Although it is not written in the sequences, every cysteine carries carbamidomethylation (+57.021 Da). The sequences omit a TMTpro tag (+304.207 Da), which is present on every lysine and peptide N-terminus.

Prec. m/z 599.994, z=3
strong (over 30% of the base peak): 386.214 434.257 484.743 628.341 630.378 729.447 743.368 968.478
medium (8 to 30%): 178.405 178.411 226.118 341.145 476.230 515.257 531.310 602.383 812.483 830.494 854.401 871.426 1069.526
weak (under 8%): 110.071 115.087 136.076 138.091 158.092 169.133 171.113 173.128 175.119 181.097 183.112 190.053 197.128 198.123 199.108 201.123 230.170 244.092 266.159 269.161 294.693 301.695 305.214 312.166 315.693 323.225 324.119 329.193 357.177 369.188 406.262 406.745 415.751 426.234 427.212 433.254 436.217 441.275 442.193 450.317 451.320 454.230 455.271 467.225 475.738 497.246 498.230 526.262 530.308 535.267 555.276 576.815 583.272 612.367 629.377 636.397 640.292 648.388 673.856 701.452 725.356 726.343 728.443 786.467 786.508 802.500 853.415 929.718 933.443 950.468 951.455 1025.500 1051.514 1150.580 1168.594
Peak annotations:
158.092 → y1-NH3
169.133 → int PV-CO
171.113 → int TP-CO
173.128 → int VT-CO
175.119 → y1
181.097 → int TP-H2O
183.112 → int VT-H2O
197.128 → int PV
198.123 → int PQ-CO
199.108 → int TP
201.123 → int VT
226.118 → int PQ
244.092 → int QD
305.214 → tag ion
312.166 → y3-NH3
329.193 → y3
341.145 → int PQD
357.177 → int QDL
369.188 → y4-NH3
386.214 → y4
406.262 → a1
426.234 → int VTPQ
427.212 → y8-H2O++
434.257 → b1
436.217 → y8++
442.193 → int TPQD
454.230 → int PQDL
475.738 → y9-H2O++
476.230 → y9-NH3++
484.743 → y9++
497.246 → y5-H2O
498.230 → y5-NH3
515.257 → y5
526.262 → y10-H2O++
531.310 → b2
535.267 → y10++
583.272 → int PQDLE
602.383 → a3
612.367 → b3-H2O
628.341 → y6
630.378 → b3
640.292 → int PQDLEG
673.856 → y13-H2O++
701.452 → a4
725.356 → y7-H2O
726.343 → y7-NH3
729.447 → b4
743.368 → y7
802.500 → a5
812.483 → b5-H2O
830.494 → b5
853.415 → y8-H2O
854.401 → y8-NH3
871.426 → y8
950.468 → y9-H2O
951.455 → y9-NH3
968.478 → y9
1051.514 → y10-H2O
1069.526 → y10
1150.580 → y11-H2O
1168.594 → y11
ID: EPVVTPQDLEGPGR
How sure: 99%
Mods: only the fixed ones; Formula: C72[13C]7H129N19[15N]2O26; Measured neutral mass: 1796.960 Da; Order not shown by the fragments: P12-G13

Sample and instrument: The sample under study is from Homo sapiens. Sample conditions: strain: HCT116; material: cell lysate; extract: soluble fraction after 48-58 °C heat gradient; multiplexed treatments: water control, O-acetyl-ADP-ribose, ADP-ribose, nicotinamide, NAD, AMP (1 mM each). Cleaved with trypsin. Spectra from Orbitrap Fusion Lumos, fragmentation method HCD.